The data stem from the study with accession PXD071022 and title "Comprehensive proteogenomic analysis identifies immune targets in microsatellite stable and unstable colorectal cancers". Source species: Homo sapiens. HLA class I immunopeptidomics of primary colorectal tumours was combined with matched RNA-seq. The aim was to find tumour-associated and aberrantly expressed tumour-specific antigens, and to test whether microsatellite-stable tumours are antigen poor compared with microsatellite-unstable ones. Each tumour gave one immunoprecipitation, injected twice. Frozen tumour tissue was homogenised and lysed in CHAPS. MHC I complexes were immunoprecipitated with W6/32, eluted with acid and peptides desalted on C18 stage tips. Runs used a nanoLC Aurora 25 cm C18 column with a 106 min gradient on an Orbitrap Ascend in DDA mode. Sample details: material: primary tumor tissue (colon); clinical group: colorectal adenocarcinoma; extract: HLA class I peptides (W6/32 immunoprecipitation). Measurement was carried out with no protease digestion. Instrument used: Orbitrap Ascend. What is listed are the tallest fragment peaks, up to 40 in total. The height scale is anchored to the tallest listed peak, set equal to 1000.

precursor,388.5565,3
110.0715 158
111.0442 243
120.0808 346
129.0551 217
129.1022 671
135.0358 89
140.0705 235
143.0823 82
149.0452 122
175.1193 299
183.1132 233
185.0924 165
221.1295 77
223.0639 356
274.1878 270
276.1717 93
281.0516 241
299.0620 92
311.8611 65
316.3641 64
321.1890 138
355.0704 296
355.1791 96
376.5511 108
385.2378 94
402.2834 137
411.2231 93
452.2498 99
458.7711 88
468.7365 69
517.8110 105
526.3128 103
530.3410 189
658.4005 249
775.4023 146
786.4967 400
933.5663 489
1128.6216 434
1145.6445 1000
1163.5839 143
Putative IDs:
* ETFKQQKVR	0.99
Elemental formula: C51H86N16O15; Monoisotopic mass: 1162.6459 Da; Mass error: +1.6 ppm; Bond coverage: 8 of 8; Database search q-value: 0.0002; Measured neutral mass: 1162.648 Da
Fragment matches: 120.0808 (imm F) | 175.1193 (y1) | 274.1878 (y2) | 311.8611 (y7+++) | 321.1890 (y5-NH3++) | 385.2378 (y6-NH3++) | 402.2834 (y3) | 458.7711 (y7-NH3++) | 517.8110 (y8++) | 530.3410 (y4) | 658.4005 (y5) | 786.4967 (y6) | 933.5663 (y7)